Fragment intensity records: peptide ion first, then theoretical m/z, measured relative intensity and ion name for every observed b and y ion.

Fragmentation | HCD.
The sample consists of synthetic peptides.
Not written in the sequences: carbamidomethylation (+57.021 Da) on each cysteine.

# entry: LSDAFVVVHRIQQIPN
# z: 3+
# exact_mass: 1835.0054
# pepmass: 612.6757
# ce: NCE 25
#Product m/z, Abundance, Ion
133.061, 4.00, y_1
201.123, 15.00, b_2
230.114, 100.00, y_2
316.150, 4.00, b_3
343.198, 3.00, y_3
387.187, 3.00, b_4
534.256, 1.00, b_5
562.814, 3.00, b_10^2
602.352, 2.00, y_10^2
619.356, 1.00, b_11^2
633.324, 2.00, b_6
651.886, 3.00, y_11^2
683.385, 5.00, b_12^2
725.420, 8.00, y_12^2
732.393, 1.00, b_7
747.415, 66.02, b_13^2
760.938, 9.00, y_13^2
803.957, 97.02, b_14^2
818.452, 37.01, y_14^2
861.968, 37.99, y_15^2
868.500, 1.00, y_7
1005.559, 2.00, y_8
1104.627, 1.00, y_9
1203.696, 1.00, y_10

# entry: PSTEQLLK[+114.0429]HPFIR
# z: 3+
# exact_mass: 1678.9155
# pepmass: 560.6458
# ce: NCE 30
#Product m/z, Abundance, Ion
175.119, 25.00, y_1
185.092, 21.00, b_2
266.666, 9.00, y_4^2
286.140, 6.00, b_3
288.203, 5.00, y_2
335.195, 8.00, y_5^2
415.182, 5.00, b_4
435.271, 7.00, y_3
456.264, 21.00, y_6^2
512.806, 12.00, y_7^2
532.324, 100.00, y_4
543.241, 9.00, b_5
569.348, 15.00, y_8^2
574.807, 14.00, b_9^2
633.378, 12.00, y_9^2
656.325, 10.00, b_6
669.383, 52.98, y_5
697.899, 20.00, y_10^2
748.423, 62.99, y_11^2
753.409, 5.00, b_12^2
769.409, 6.00, b_7
791.939, 93.99, y_12^2
911.521, 30.00, y_6
1024.605, 14.00, y_7
1137.689, 7.00, y_8

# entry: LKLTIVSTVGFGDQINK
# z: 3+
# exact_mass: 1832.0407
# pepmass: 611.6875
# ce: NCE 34
#Product m/z, Abundance, Ion
147.113, 18.99, y_1
242.186, 14.00, b_2
261.156, 37.01, y_2
334.739, 5.00, b_6^2
355.270, 3.00, b_3
374.240, 16.00, y_3
411.211, 7.00, y_7^2
456.318, 9.00, b_4
502.298, 15.00, y_4
569.402, 17.00, b_5
617.325, 11.00, y_5
668.471, 18.01, b_6
674.347, 68.99, y_6
755.503, 5.00, b_7
821.415, 25.00, y_7
856.550, 17.00, b_8
878.437, 100.00, y_8
977.505, 15.00, y_9
1078.553, 4.00, y_10
1165.585, 4.00, y_11

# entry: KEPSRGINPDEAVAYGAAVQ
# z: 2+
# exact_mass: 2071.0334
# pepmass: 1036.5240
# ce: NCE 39
#Product m/z, Abundance, Ion
147.076, 100.00, y_1
246.145, 47.00, y_2
258.145, 15.00, b_2
317.182, 4.00, y_3
547.783, 17.00, b_10^2
598.331, 18.01, b_5
608.304, 14.00, y_6
612.304, 36.01, b_11^2
647.823, 68.02, b_12^2
655.352, 4.00, b_6
697.357, 22.00, b_13^2
732.876, 17.00, b_14^2
768.436, 7.00, b_7
842.918, 4.00, b_16^2
878.437, 4.00, b_17^2
882.479, 42.99, b_8
979.532, 4.00, b_9
1094.559, 56.01, b_10
1223.601, 22.00, b_11
1294.639, 27.00, b_12
1393.707, 12.00, b_13
1464.744, 17.00, b_14
1684.829, 4.00, b_16
1814.903, 3.00, y_18

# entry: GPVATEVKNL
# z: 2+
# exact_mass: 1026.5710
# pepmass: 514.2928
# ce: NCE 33
#Product m/z, Abundance, Ion
132.102, 6.00, y_1
155.081, 100.00, b_2
246.145, 12.00, y_2
254.150, 42.99, b_3
325.187, 15.00, b_4
374.240, 37.01, y_3
473.308, 20.00, y_4
485.782, 4.00, y_9^2
555.277, 7.00, b_6
602.351, 8.00, y_5
654.346, 5.00, b_7
703.398, 26.00, y_6
774.436, 47.00, y_7
873.504, 15.00, y_8
896.484, 5.00, b_9